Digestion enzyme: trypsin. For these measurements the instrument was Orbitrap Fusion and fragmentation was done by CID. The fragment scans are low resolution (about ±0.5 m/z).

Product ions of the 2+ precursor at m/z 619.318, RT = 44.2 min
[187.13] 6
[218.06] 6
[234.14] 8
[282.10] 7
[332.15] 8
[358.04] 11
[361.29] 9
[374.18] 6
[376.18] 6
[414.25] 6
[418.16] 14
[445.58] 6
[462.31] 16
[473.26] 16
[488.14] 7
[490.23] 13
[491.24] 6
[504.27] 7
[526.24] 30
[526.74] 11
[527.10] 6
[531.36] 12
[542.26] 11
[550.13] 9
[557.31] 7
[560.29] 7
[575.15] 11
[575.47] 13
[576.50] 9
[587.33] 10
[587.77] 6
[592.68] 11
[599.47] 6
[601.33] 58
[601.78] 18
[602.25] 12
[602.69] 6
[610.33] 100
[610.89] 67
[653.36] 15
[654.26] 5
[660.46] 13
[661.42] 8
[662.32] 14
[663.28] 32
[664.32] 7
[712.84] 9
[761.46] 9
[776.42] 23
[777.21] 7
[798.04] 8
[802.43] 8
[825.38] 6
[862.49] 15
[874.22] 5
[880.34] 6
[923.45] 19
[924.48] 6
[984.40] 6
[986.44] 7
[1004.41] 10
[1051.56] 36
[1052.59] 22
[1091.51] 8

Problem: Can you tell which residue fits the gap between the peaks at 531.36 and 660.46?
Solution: The spacing comes out at 129.10. That corresponds to glutamate (E), residue mass 129.04.

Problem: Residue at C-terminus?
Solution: That is lysine (K).

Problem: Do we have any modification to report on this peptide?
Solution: Yes. What should be reported: oxidation on M3.

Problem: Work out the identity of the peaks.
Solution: precursor-H2O^2 (610.33), y8 (862.49), y4 (418.16), y6 (660.46), y5 (531.36), b3-H2O (358.04), y7 (761.46), b7-H2O (802.43), b5-H2O (560.29), y2 (218.06), b3 (376.18)

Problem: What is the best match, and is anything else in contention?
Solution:
1) EVM[+15.9949]TTELTVAK - firm, 99%

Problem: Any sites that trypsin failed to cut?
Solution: The peptide contains none.